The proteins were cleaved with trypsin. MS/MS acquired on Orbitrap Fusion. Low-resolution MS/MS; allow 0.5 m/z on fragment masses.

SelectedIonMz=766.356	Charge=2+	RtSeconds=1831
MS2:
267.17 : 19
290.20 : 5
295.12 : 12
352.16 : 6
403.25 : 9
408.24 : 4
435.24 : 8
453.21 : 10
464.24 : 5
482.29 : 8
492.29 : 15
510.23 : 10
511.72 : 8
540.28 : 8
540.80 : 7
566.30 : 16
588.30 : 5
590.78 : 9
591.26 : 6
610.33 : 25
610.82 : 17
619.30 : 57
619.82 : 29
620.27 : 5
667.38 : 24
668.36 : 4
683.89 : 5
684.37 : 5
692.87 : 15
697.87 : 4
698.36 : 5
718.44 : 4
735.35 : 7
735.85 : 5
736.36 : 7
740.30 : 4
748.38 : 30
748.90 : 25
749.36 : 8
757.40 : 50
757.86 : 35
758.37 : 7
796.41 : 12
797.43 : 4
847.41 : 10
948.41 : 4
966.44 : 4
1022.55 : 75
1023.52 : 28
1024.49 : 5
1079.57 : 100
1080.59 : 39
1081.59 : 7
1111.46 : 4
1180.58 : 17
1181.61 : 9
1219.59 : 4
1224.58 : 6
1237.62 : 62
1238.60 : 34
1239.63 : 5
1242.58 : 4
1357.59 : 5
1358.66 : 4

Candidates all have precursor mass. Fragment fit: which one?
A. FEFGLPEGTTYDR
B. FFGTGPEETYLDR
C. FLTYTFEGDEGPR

Answer: B (FFGTGPEETYLDR). Ion types: b and y; matched: 6 for A, 22 for B and 3 for C.

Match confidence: confident, 99%
Interpreted peaks:
267.17,a_2
290.20,y_2
295.12,b_2
352.16,b_3
403.25,y_3
435.24,b_4-H2O
453.21,b_4
482.29,a_5
492.29,b_5-H2O
510.23,b_5
511.72,y_8 2+
540.28,y_9 2+
566.30,y_4
590.78,y_10 2+
610.33,y_11-H2O 2+
619.30,y_11 2+
667.38,y_5
668.36,y_5 isotope
683.89,y_12-H2O 2+
692.87,y_12 2+
718.44,b_7-H2O
736.36,b_7
757.40,precursor-H2O 2+
796.41,y_6
797.43,y_6 isotope
847.41,b_8-H2O
948.41,b_9-H2O
966.44,b_9
1022.55,y_8
1023.52,y_8 isotope
1079.57,y_9
1080.59,y_9 isotope
1111.46,b_10-H2O
1180.58,y_10
1181.61,y_10 isotope
1219.59,y_11-H2O
1224.58,b_11-H2O
1237.62,y_11
1238.60,y_11 isotope
1242.58,b_11
1357.59,b_12
1358.66,b_12 isotope